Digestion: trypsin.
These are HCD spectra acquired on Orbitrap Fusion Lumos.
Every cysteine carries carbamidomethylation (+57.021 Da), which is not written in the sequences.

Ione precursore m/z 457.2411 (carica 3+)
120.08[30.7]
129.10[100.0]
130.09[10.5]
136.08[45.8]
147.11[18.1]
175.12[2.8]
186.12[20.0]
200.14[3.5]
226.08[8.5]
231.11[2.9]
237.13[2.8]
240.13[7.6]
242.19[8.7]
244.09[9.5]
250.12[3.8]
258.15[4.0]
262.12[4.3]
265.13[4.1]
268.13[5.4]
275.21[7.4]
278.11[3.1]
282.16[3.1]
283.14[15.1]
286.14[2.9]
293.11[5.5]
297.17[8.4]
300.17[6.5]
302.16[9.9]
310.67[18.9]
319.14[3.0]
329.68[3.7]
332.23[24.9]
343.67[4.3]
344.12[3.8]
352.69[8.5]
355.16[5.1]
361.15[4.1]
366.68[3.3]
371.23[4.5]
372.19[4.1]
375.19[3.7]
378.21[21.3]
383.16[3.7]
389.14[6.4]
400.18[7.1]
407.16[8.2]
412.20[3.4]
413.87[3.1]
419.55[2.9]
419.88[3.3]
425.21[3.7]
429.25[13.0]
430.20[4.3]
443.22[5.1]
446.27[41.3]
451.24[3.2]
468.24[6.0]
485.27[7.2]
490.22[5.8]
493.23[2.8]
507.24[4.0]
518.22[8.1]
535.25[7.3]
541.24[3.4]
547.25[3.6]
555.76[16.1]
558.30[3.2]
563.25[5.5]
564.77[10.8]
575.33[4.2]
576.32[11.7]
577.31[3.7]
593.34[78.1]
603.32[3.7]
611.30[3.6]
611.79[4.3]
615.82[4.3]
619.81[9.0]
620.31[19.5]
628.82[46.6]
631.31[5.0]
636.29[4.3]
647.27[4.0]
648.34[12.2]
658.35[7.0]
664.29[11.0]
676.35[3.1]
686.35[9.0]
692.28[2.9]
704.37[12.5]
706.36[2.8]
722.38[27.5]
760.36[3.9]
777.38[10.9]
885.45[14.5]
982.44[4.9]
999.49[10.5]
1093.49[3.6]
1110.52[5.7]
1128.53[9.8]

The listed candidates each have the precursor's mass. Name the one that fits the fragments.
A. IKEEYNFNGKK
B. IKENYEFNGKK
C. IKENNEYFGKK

Option B. Matched ions (b and y): 13 for A, 17 for B and 12 for C.

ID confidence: 99%
Annotation: imm F 120.08, y1-H2O 129.10, y1-NH3 130.09, imm Y 136.08, y1 147.11, int(GK) 186.12, int(EN-H2O) 226.08, int(KE-H2O) 240.13, b2 242.19, int(EN) 244.09, int(NY-CO) 250.12, int(KE) 258.15, int(FN) 262.12, y2 275.21, int(NY) 278.11, int(YE) 293.11, y5 2+ 297.17, int(NGK) 300.17, int(FNG) 319.14, y3 332.23, y6-H2O 2+ 352.69, b3 371.23, int(KEN) 372.19, int(ENY-H2O) 389.14, int(ENY) 407.16, y10 3+ 419.55, y10 3+ 13C 419.88, y4-NH3 429.25, y4 446.27, precursor-H2O 3+ 451.24, b4-NH3 468.24, b4 485.27, int(KENY) 535.25, y9-H2O 2+ 555.76, y9 2+ 564.77, y5-NH3 576.32, y5 593.34, y10-H2O 2+ 619.81, y10-NH3 2+ 620.31, y10 2+ 628.82, b5-NH3 631.31, b5 648.34, y6-H2O 704.37, y6 722.38, b6-NH3 760.36, b6 777.38, y7 885.45, y8 999.49, y9-H2O 1110.52, y9 1128.53